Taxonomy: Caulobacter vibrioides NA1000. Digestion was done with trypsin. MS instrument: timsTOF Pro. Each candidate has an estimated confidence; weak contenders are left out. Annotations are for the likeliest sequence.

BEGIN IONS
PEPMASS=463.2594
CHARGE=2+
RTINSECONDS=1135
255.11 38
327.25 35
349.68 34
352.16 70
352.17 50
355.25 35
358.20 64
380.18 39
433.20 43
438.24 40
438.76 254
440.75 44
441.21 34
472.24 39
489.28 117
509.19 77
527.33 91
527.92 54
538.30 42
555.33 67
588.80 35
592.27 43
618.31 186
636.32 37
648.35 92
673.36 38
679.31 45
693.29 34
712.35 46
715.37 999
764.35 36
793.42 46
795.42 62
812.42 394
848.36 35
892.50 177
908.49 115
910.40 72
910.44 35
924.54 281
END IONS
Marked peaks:
y4 489.28
y5 +E 618.31
y6 +P 715.37
y7 +P 812.42
y6-NH3²⁺ 349.68
Candidate sequences:
  LPPETVNR (very strong, 98%)
Modified residues: none
Formula: C40H68N12O13
Precursor error: +1.5 ppm
Explained intensity: 42%
Residues whose order the peaks leave open: T5-R8